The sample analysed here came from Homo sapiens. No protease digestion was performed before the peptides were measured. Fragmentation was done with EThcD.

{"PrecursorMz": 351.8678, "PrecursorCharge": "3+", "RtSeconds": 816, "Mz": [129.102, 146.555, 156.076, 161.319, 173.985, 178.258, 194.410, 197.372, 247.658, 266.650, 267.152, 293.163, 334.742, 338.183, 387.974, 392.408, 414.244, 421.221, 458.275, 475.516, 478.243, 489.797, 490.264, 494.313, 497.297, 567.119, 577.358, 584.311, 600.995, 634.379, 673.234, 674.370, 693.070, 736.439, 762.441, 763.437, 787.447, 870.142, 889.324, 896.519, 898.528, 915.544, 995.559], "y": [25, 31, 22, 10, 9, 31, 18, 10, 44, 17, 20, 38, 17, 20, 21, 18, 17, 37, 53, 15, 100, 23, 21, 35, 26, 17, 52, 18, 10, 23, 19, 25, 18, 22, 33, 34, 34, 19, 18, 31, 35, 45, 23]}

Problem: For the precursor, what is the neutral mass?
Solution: From (m/z − 1.00728) × 3 we get 1052.582 Da.

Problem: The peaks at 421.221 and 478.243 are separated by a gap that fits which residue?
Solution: Between the peaks lies a gap of 57.022, matching glycine (G), for which the residue mass is 57.021.

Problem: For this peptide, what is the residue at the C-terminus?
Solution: Histidine (H)

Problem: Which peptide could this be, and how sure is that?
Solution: KM[+15.9949]QGVPLKH
Match confidence: firm, 99%

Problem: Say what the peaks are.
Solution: c4+ at 478.24, c8++ at 458.28, z5+ at 577.36, c8+ at 915.54, y4++ at 247.66, c2+ at 293.16, c3+ at 421.22, b8+ at 898.53, y4+ at 494.31, c7+ at 787.45, z7+ at 762.44, c6+ at 674.37, z6+ at 634.38, y1+ at 156.08

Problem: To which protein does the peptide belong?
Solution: DNA-binding protein SATB1 (SATB1, Q01826), residues 51 to 59.